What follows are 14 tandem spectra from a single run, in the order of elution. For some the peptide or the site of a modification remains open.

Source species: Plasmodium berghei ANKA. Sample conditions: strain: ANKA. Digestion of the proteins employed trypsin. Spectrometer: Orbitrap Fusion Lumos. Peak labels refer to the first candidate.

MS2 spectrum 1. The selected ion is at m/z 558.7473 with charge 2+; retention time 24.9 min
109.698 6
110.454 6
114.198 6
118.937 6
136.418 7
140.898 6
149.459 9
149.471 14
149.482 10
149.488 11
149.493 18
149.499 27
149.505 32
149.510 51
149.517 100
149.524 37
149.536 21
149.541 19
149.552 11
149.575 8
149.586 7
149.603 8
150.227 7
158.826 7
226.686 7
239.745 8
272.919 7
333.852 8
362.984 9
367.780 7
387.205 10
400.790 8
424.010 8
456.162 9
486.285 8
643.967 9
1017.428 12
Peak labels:
1017.43  y8
First choice: VSETC(+57.02)ETYK
Confidence: tentative, 55%
Other contenders: none found

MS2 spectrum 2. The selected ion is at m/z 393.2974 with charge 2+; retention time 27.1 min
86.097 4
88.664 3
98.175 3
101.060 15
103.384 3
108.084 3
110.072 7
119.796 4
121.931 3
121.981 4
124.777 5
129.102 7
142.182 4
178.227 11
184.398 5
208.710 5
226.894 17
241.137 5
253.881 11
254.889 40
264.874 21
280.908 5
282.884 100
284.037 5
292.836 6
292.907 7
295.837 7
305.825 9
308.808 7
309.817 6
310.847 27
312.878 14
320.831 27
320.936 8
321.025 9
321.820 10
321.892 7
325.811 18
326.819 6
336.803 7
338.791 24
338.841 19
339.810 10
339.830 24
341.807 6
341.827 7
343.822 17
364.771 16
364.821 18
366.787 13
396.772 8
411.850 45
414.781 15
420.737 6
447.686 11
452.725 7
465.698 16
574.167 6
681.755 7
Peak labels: none
First choice: none found

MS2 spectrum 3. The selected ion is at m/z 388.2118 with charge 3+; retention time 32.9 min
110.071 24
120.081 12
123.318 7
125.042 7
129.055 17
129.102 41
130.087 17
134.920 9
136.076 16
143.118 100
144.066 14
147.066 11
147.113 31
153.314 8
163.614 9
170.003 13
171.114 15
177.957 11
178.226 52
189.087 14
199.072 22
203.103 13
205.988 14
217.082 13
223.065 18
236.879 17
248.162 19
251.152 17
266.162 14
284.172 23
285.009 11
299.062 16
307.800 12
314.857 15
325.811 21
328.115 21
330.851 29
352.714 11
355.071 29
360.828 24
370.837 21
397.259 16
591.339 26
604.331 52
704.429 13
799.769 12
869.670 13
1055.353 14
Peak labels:
147.11  y1
284.17  y2
397.26  y3
591.34  y5
704.43  y6
352.71  y6++
129.10  y1-H2O
130.09  y1-NH3
266.16  y2-H2O
110.07  imm. H
First choice: IDTEIGHIHK
Confidence: good, 90%
Other contenders: none found

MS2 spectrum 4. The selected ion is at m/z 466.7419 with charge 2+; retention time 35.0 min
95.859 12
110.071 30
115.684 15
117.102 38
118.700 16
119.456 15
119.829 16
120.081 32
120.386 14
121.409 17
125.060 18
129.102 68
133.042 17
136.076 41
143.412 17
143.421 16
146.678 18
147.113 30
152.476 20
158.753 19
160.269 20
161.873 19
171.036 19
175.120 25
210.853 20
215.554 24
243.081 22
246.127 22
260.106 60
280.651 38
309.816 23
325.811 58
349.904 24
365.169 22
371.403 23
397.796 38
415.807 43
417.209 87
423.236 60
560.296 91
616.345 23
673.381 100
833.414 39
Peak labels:
175.12  y1
423.24  y3
560.30  y4
280.65  y4++
673.38  y5
833.41  y6
417.21  y6++
260.11  b2
110.07  imm. H
120.08  imm. F
133.04  imm. C(cam)
First choice: VC(+57.02)IHTFR
Confidence: good, 90%
Other contenders: none found

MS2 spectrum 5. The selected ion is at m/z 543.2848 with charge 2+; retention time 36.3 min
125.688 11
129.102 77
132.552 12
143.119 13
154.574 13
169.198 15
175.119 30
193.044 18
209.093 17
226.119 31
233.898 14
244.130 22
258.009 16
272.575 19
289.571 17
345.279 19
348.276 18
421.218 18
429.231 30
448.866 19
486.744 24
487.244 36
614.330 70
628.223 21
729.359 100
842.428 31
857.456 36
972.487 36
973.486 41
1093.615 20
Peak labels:
175.12  y1
614.33  y4
729.36  y5
857.46  y6
429.23  y6++
972.49  y7
486.74  y7++
973.49  y7 isotope
First choice: IDKDYYIR
Confidence: good, 95%
Other contenders: none found

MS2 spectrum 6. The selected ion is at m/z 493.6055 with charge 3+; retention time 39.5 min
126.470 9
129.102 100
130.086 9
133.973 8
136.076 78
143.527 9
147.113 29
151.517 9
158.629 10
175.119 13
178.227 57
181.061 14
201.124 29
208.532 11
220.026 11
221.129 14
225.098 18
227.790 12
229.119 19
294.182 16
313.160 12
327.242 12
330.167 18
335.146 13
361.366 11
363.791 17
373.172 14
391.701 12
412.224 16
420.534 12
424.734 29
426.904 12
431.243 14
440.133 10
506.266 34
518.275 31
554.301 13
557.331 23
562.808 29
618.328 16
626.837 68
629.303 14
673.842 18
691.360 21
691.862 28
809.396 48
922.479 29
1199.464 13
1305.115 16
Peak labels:
147.11  y1
294.18  y2
431.24  y3
518.28  y4
809.40  y6
922.48  y7
557.33  b5
129.10  y1-H2O
130.09  y1-NH3
629.30  y5-NH3
330.17  DTI internal
136.08  imm. Y
First choice: VKDTILYQSHFK
Confidence: firm, 98%
Other contenders: none found

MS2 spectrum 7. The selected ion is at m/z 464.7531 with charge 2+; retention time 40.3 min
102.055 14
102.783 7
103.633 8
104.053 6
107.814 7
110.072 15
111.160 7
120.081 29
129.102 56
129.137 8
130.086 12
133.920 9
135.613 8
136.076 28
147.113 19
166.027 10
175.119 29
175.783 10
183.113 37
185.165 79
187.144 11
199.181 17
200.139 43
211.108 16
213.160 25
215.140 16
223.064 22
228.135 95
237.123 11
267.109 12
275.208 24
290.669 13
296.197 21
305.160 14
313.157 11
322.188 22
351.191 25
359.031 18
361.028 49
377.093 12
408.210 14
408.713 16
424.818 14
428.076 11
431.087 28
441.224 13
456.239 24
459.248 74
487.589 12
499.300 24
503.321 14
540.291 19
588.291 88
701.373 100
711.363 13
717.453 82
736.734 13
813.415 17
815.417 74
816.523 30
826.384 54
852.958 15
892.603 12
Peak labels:
175.12  y1
322.19  y2
459.25  y3
588.29  y4
701.37  y5
351.19  y5++
815.42  y6
408.21  y6++
228.14  b2
305.16  y2-NH3
211.11  b2-NH3
200.14  a2
456.24  p-NH3++
267.11  EH internal
102.06  imm. E
110.07  imm. H
120.08  imm. F
First choice: LNIEHFR
Confidence: firm, 98%
Other contenders: none found

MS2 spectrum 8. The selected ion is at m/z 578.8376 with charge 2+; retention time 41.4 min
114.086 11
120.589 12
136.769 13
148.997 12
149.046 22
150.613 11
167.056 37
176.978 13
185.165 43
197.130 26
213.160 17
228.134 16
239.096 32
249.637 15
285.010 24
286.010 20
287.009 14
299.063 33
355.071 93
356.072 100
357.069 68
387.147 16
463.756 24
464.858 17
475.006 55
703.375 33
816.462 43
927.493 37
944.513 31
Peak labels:
703.38  y6
816.46  y7
944.51  y8
213.16  b2
927.49  y8-NH3
463.76  y8-H2O++
185.17  a2
First choice: IVQLTNNNIK
Confidence: fair, 80%
Other contenders: none found

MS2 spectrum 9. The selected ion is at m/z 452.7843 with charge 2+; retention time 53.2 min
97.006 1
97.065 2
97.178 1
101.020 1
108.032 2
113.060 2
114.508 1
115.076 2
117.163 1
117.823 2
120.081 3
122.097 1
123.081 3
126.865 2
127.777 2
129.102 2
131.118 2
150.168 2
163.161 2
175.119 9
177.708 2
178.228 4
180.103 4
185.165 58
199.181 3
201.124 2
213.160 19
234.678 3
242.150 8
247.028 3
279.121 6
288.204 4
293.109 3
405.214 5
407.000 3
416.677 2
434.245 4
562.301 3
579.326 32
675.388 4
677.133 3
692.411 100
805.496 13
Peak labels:
175.12  y1
288.20  y2
579.33  y4
692.41  y5
805.50  y6
213.16  b2
434.25  y3-NH3
562.30  y4-NH3
675.39  y5-NH3
185.17  a2
242.15  LQ internal
405.21  LQY internal
First choice: VILQYIR
Confidence: good, 90%
Other contenders: none found

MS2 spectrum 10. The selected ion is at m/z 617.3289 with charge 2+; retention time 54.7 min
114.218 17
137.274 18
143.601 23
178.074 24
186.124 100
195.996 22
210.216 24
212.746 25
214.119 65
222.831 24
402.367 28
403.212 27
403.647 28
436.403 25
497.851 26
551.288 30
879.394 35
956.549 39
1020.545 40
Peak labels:
551.29  y5
1020.55  y9
214.12  b2
186.12  a2
First choice: NVEINLGSIM(+15.99)K
Confidence: tentative, 55%
Other contenders: none found

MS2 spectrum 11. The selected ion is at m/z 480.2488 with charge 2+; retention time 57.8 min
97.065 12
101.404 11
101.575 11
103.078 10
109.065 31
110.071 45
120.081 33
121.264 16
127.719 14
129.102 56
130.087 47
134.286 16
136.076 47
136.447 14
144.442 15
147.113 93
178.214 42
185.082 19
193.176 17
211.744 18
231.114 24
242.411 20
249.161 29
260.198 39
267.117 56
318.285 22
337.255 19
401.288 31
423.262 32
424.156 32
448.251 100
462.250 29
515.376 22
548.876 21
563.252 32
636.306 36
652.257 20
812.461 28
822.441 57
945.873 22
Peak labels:
147.11  y1
260.20  y2
423.26  y3
812.46  y6
424.16  b3
129.10  y1-H2O
130.09  y1-NH3
231.11  b2-CH4SO
636.31  b5-CH4SO
267.12  a2
448.25  p-CH4SO++
120.08  imm. F
136.08  imm. Y
First choice: M(+15.99)FELYIK
Confidence: fair, 80%
Other contenders: none found

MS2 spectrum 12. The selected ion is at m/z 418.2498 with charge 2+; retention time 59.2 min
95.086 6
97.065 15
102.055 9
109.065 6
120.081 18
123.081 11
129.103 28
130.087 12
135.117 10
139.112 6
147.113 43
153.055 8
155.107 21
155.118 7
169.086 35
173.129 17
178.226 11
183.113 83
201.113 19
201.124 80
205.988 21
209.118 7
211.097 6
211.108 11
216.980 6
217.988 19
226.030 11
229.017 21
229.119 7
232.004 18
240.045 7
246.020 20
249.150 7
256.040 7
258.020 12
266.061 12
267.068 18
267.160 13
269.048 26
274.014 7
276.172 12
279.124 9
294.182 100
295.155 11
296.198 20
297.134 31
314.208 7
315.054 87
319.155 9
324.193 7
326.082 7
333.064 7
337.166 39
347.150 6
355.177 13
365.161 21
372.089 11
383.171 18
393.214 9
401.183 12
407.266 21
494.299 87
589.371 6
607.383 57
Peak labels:
147.11  y1
294.18  y2
407.27  y3
494.30  y4
607.38  y5
229.12  b2
129.10  y1-H2O
130.09  y1-NH3
276.17  y2-H2O
589.37  y5-H2O
211.11  b2-H2O
324.19  b3-H2O
102.06  a1
201.12  a2
314.21  a3
120.08  imm. F
First choice: EVLSIFK
Confidence: good, 90%
Other contenders: none found

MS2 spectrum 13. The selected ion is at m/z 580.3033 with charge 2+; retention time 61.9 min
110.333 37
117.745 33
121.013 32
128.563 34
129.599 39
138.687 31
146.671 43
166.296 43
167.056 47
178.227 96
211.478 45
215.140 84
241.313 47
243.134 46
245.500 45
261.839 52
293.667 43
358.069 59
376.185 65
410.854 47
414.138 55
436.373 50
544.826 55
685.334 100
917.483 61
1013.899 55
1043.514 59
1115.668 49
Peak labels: none
First choice: no reliable match

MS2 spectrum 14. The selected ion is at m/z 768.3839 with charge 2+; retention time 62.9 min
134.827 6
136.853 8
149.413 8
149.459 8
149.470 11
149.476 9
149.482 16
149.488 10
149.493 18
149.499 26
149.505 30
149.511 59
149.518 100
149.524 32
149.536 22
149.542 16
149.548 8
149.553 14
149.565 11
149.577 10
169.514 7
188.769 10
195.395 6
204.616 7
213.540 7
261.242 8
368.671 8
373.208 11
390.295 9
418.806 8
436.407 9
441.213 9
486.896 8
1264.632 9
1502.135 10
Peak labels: none
First choice: unassigned